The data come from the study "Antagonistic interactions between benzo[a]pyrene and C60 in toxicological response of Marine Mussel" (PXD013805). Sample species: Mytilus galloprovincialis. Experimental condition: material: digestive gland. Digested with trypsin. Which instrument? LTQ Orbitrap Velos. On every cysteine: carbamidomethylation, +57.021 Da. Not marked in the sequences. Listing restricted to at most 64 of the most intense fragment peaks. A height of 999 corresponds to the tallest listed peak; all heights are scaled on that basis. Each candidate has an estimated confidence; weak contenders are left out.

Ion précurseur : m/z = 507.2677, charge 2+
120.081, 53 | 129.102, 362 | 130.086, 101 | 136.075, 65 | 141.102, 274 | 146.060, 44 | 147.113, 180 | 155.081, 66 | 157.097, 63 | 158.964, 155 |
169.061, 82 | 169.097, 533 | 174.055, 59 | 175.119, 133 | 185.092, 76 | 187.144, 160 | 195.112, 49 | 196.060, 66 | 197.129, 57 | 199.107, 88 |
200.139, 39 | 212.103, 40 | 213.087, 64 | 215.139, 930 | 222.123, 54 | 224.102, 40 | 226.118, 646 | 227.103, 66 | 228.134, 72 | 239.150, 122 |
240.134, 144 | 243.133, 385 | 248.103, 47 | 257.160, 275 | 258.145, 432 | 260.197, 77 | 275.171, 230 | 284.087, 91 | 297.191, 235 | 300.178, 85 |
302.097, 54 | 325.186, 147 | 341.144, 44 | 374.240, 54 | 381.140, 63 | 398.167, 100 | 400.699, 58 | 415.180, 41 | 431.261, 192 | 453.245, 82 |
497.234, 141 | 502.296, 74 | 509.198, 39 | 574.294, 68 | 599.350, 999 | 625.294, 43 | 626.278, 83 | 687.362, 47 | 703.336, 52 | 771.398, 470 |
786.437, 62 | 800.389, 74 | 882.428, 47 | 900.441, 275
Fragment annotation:
147.113	y1
275.171	y2
374.240	y3
431.261	y4
502.296	y5
599.350	y6
300.178	y6^2
771.398	y8
900.441	y9
243.133	b2
415.180	b4
129.102	y1-18
130.086	y1-17
257.160	y2-18
258.145	y2-17
882.428	y9-18
215.139	a2
141.102	int PA-28
157.097	int GV
169.097	int PA
185.092	int DP-28
200.139	int VQ-28
213.087	int DP
226.118	int PAG
228.134	int VQ
284.087	int EGD-18
302.097	int EGD
325.186	int PAGV
341.144	int GDPA
453.245	int PAGVQ
Match: IEGDPAGVQK [99%]
Elemental formula: C43H72N12O16
Calculated monoisotopic mass: 1012.5189 Da
Matched intensity: 73%
Bond coverage: 8 of 9
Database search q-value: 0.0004
Neutral mass: 1012.521 Da
Residues the ladder does not order: G3-D4